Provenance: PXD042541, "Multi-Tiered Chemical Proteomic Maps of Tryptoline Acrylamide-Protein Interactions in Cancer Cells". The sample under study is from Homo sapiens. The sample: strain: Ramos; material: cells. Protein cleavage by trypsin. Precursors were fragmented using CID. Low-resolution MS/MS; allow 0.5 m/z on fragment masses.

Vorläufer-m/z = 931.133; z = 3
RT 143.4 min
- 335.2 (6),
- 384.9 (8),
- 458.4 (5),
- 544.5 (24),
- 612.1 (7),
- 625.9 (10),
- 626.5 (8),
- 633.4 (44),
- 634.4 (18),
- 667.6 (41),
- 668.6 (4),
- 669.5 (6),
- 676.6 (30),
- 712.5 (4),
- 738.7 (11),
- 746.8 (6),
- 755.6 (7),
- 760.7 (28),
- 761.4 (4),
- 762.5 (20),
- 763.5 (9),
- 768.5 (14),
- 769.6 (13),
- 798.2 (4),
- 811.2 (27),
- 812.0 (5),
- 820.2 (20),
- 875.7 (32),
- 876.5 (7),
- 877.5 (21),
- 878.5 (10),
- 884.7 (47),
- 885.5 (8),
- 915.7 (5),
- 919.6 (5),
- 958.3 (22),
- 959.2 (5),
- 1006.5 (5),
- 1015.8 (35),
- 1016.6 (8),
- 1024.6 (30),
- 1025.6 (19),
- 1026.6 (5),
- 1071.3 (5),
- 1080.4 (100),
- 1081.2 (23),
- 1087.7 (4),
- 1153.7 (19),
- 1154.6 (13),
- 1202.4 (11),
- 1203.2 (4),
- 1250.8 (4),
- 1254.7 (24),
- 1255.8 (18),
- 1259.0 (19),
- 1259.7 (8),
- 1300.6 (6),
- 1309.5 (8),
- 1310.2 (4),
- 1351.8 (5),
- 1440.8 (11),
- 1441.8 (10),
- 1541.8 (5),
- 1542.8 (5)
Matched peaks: y(5) = 633.4; y(6) = 762.5; y(7) = 877.5; y(8) = 1024.6; y(9) = 1153.7; y(10) = 1254.7; y(11) = 1440.8; y(12) = 1541.8; b(3) = 669.5; b(3) 2+ = 335.2; b(4) = 768.5; b(4) 2+ = 384.9; b(5) = 915.7; b(5) 2+ = 458.4; b(7) = 1087.7; b(7) 2+ = 544.5; b(8) = 1250.8; b(8) 2+ = 625.9; b(9) = 1351.8; b(9) 2+ = 676.6; b(11) 2+ = 820.2; b(12) 2+ = 884.7; b(13) 2+ = 958.3; b(14) 2+ = 1015.8; b(15) 2+ = 1080.4; b(17) 2+ = 1202.4; b(18) 2+ = 1259.0; b(19) 2+ = 1309.5; b(9)-H2O 2+ = 667.6; b(10)-H2O 2+ = 760.7; b(11)-H2O 2+ = 811.2; b(12)-H2O 2+ = 875.7; y(5) M+1 = 634.4; y(6) M+1 = 763.5; y(7) M+1 = 878.5; y(8) M+1 = 1025.6; y(9) M+1 = 1154.6; y(10) M+1 = 1255.8; y(11) M+1 = 1441.8; y(12) M+1 = 1542.8
Rank 1: [TMTpro]-HNIVFGDYTWTEFDEPFLTR - 0.99
Elemental formula: C125[13C]7H184N28[15N]2O37; Intensity explained: 83%; Bonds covered: 15 of 19; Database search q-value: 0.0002; Organism: Homo sapiens; Observed mass: 2790.377 Da; Residues the ladder does not order: H1-I3, G6-D7, P16-F17